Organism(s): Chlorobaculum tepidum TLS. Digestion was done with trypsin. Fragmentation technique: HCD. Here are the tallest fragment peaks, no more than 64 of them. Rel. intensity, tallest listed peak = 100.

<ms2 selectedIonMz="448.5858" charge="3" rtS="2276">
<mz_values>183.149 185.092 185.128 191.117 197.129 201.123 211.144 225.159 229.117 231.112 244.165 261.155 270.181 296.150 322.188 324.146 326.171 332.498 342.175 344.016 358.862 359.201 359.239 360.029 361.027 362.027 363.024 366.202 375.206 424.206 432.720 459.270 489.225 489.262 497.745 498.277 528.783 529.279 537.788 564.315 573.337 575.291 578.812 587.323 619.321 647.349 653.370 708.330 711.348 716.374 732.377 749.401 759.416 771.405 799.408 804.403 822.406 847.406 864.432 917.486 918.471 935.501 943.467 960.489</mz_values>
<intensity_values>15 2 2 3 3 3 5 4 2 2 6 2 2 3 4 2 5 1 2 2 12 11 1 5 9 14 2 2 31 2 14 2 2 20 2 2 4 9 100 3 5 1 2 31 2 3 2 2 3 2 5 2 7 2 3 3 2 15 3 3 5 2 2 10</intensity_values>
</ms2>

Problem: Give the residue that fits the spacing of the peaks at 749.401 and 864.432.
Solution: The observed gap, 115.031, agrees with the residue mass of aspartate (D), 115.027.

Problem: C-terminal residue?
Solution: Residue: arginine (R).

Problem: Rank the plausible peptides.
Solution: AVVPLDSFRPSR
Posterior probability: 0.99

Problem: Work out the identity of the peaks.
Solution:
ion	m/z
int PL-CO	183.149
int PS	185.092
int VP	197.129
int LD-CO	201.123
int PL	211.144
int LD	229.117
b3	270.181
int PLD	326.171
y3-NH3	342.175
y9^3+	358.862
y3	359.201
y6-H2O^2+	366.202
y6^2+	375.206
y7-NH3^2+	424.206
y7^2+	432.720
y8^2+	489.262
y4-NH3	498.277
y9-H2O^2+	528.783
y9-NH3^2+	529.279
y9^2+	537.788
y10-NH3^2+	578.812
y10^2+	587.323
int PLDSFR	716.374
y6-NH3	732.377
y6	749.401
y7-NH3	847.406
y7	864.432
y8-NH3	960.489